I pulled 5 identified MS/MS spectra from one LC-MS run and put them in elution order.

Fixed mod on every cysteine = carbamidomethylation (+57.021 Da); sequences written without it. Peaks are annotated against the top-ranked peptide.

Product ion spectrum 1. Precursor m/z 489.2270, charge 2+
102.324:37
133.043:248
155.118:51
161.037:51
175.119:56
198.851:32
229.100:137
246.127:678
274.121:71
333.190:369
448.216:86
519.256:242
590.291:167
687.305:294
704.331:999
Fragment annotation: 175.119 [y1]; 333.190 [y3]; 448.216 [y4]; 519.256 [y5]; 590.291 [y6]; 704.331 [y7]; 274.121 [b2]; 687.305 [y7-NH3]; 133.043 [a1]; 246.127 [a2]
Sequences that fit:
#1 CLNAADASR [0.99]
Intensity explained: 91%
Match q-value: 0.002
Neutral mass: 976.439 Da

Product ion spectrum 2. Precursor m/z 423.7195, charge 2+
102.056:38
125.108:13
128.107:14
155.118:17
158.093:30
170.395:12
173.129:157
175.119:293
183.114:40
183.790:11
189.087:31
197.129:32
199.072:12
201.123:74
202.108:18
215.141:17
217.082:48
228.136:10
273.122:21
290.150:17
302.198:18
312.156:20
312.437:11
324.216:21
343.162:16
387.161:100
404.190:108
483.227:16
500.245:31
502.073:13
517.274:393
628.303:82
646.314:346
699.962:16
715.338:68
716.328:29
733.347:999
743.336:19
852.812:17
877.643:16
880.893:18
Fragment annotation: 175.119 [y1]; 290.150 [y2]; 404.190 [y3]; 517.274 [y4]; 646.314 [y5]; 733.347 [y6]; 201.123 [b2]; 158.093 [y1-NH3]; 273.122 [y2-NH3]; 387.161 [y3-NH3]; 500.245 [y4-NH3]; 628.303 [y5-H2O]; 715.338 [y6-H2O]; 716.328 [y6-NH3]; 183.114 [b2-H2O]; 312.156 [b3-H2O]; 173.129 [a2]; 189.087 [int SE-CO]; 199.072 [int SE-H2O]; 217.082 [int SE]; 228.136 [int LN]; 343.162 [int LND]; 102.056 [imm. E]
Sequences that fit:
#1 LSELNDR [0.99]
Intensity explained: 91%
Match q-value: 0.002
Neutral mass: 845.424 Da

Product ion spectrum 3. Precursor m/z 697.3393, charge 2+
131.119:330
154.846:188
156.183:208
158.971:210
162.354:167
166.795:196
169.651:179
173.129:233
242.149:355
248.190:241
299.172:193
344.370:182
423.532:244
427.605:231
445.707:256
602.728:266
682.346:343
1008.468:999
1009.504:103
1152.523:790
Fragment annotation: 682.346 [y6]; 1008.468 [y9]; 1152.523 [y11]; 242.149 [b2]; 299.172 [b3]
Sequences that fit:
#1 IQGSPNDTTASFR [0.90]
Intensity explained: 45%
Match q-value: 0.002
Neutral mass: 1392.664 Da

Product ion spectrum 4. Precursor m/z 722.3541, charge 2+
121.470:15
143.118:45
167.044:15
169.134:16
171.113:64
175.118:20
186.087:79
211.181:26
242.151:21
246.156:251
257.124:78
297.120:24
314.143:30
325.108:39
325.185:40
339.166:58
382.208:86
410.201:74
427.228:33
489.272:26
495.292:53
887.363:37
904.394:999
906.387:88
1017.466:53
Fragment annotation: 175.118 [y1]; 246.156 [y2]; 904.394 [y8]; 1017.466 [y9]; 171.113 [b2]; 242.151 [b3]; 427.228 [b5]; 887.363 [y8-NH3]; 339.166 [b4-NH3]; 410.201 [b5-NH3]; 143.118 [a2]; 186.087 [int AN]; 257.124 [int ANA]
Sequences that fit:
#1 GIANALPCTNADAR [0.90]
Intensity explained: 80%
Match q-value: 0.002
Neutral mass: 1442.694 Da

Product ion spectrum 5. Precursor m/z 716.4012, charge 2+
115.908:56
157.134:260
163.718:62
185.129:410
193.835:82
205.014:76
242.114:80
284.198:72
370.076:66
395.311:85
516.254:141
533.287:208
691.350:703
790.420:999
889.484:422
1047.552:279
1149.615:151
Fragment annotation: 533.287 [y4]; 691.350 [y6]; 790.420 [y7]; 889.484 [y8]; 1047.552 [y10]; 185.129 [b2]; 284.198 [b3]; 516.254 [y4-NH3]; 157.134 [a2]
Sequences that fit:
#1 ALVTGTVVSAPNFR [0.99]
Intensity explained: 84%
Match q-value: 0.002
Neutral mass: 1430.788 Da

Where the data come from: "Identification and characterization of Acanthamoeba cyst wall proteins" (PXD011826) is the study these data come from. The biological source of the sample is Acanthamoeba castellanii str. Neff. Experimental condition: strain: Neff; material: purified mature cyst walls. The protease here was trypsin.